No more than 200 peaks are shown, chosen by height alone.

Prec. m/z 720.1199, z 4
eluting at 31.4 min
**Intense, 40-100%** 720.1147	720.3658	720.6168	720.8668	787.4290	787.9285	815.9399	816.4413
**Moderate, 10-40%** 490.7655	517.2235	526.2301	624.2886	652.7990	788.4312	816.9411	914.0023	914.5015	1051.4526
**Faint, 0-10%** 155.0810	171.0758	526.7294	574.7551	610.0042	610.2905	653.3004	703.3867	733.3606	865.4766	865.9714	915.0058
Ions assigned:
- 155.0810: int(GP)
- 517.2235: b11-H2O²⁺
- 526.2301: b11²⁺
- 526.7294: b11²⁺ 13C
- 574.7551: b12²⁺
- 624.2886: b13²⁺
- 652.7990: b14²⁺
- 653.3004: b14²⁺ 13C
- 703.3867: y15²⁺
- 720.1147: parent⁴⁺
- 720.3658: parent⁴⁺ 13C
- 720.6168: parent⁴⁺ 13C2
- 720.8668: parent⁴⁺ 13C3
- 787.4290: y17²⁺
- 787.9285: y17²⁺ 13C
- 788.4312: y17²⁺ 13C2
- 815.9399: y18²⁺
- 816.4413: y18²⁺ 13C
- 816.9411: y18²⁺ 13C2
- 865.4766: y19²⁺
- 865.9714: y19²⁺ 13C
- 914.0023: y20²⁺
- 914.5015: y20²⁺ 13C
- 915.0058: y20²⁺ 13C2
- 1051.4526: b11
Hits:
#1 HGN[Deamidated]RGETGPSGPVGPAGAVGPRGPSGPQGIR [low]

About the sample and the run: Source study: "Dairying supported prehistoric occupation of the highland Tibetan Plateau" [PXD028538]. The sample material stems from Homo sapiens. Experimental condition: extract: SP3 protein extraction, tryptic peptides. Peptides were produced with trypsin as the protease. For these measurements the instrument was Q Exactive.